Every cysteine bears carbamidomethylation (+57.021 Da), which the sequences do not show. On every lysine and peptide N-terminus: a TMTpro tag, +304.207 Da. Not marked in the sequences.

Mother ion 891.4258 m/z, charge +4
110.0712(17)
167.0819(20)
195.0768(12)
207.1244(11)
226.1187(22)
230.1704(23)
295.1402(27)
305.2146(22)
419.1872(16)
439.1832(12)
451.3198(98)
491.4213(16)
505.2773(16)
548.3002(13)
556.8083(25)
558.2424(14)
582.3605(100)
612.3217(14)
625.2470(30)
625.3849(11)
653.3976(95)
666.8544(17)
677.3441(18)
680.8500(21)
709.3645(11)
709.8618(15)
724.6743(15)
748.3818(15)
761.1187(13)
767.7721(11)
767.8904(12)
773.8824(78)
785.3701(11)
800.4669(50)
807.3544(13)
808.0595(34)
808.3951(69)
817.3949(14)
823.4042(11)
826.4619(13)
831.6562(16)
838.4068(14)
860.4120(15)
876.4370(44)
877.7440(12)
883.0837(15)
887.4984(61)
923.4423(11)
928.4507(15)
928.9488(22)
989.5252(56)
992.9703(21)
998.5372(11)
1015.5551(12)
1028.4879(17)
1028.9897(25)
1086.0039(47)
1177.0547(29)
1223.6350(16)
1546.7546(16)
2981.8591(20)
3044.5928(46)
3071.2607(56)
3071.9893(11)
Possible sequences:
1. ENEAQLPHHGEPPDEADLS(+79.97)PQSFAMK	99%
PTMs: phosphorylation on S19
Formula: C139[13C]14H235N36[15N]4O53PS
Precursor mass error: +0.2 ppm
Bonds covered: 20 of 25
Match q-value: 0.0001
Protein: 5'-3' exoribonuclease 1 (Xrn1, P97789)
Taxon: Mus musculus
Observed mass: 3561.674 Da
Fragment matches:
m/z 582.3605: y2
m/z 451.3198: y1
m/z 653.3976: y3
m/z 773.8824: b11^2
m/z 887.4984: y5
m/z 989.5252: b6
m/z 800.4669: y4
m/z 1086.0039: b17^2
m/z 876.4370: b5
m/z 625.2470: int. PPDEAD
m/z 1177.0547: b19-H3PO4^2
m/z 556.8083: y7^2
m/z 1028.9897: b16^2 13C
m/z 226.1187: int. PQ
m/z 928.9488: b14^2 13C
m/z 305.2146: whole tag
m/z 992.9703: b15^2
m/z 680.8500: b9^2
m/z 677.3441: b3
m/z 110.0712: immonium H
m/z 1028.4879: b16^2
m/z 1546.7546: b11
m/z 1223.6350: b8
m/z 748.3818: b4
m/z 928.4507: b14^2
m/z 709.8618: b10^2 13C
m/z 612.3217: b8^2
m/z 558.2424: int. PHHGE
m/z 548.3002: b2
m/z 439.1832: int. EPPD
m/z 1015.5551: y6
m/z 709.3645: b10^2
m/z 998.5372: y6-NH3

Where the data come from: Derived from Mus musculus. Digestion: trypsin. MS/MS on Orbitrap Fusion, fragmentation by HCD.